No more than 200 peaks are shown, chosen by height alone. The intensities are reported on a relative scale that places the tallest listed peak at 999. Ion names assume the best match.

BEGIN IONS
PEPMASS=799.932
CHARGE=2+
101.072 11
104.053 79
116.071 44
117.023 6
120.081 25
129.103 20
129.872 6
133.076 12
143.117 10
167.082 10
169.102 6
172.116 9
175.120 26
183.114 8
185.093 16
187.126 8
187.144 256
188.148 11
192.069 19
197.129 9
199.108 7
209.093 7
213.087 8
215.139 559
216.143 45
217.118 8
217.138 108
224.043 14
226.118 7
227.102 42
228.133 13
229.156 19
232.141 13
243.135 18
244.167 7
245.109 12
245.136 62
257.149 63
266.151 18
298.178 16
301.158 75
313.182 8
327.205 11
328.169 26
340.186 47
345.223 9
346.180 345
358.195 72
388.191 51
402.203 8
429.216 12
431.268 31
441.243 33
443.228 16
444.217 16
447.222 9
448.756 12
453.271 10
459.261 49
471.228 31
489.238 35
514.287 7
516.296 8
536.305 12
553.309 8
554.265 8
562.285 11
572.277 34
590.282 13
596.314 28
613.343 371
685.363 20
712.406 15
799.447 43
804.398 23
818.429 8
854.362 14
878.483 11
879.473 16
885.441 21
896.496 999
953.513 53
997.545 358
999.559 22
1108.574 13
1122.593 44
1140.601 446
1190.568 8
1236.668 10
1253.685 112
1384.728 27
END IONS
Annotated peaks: 175.120 -> y1 | 232.141 -> y2 | 345.223 -> y3 | 613.343 -> y6 | 712.406 -> y7 | 896.496 -> y9 | 448.756 -> y9^2+ | 997.545 -> y10 | 1253.685 -> y12 | 1384.728 -> y13 | 215.139 -> b2 | 346.180 -> b3 | 459.261 -> b4 | 1140.601 -> b11 | 596.314 -> y6-NH3 | 878.483 -> y9-H2O | 879.473 -> y9-NH3 | 1236.668 -> y12-NH3 | 197.129 -> b2-H2O | 328.169 -> b3-H2O | 685.363 -> b6-H2O | 1122.593 -> b11-H2O | 187.144 -> a2 | 431.268 -> a4 | 167.082 -> int PS-H2O | 185.093 -> int PS | 199.108 -> int TP | 228.133 -> int NL | 229.156 -> int IE(me)-CO | 257.149 -> int IE(me) | 340.186 -> int IE(me)T-H2O | 358.195 -> int IE(me)T | 388.191 -> int MIE(me) | 489.238 -> int MIE(me)T | 104.053 -> immonium M | 188.148 -> a2 iso1 | 216.143 -> b2 iso1
Candidate: TLMIE(me)TPSVPGNLGR
Posterior probability: 90%
Modified residues: methylation on E5; Intensity explained: 80%; Bonds covered: 11 of 14; Precursor neutral mass: 1597.849 Da; Order taken from the database: T1-L2, P7-S8, P10-G11

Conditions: Sample: Bacillus subtilis subsp. subtilis str. 168. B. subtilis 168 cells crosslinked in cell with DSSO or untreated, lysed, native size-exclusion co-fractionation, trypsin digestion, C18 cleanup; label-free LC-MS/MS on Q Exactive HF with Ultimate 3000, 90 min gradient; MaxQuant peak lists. Sample details: strain: 168. The digest was prepared with trypsin.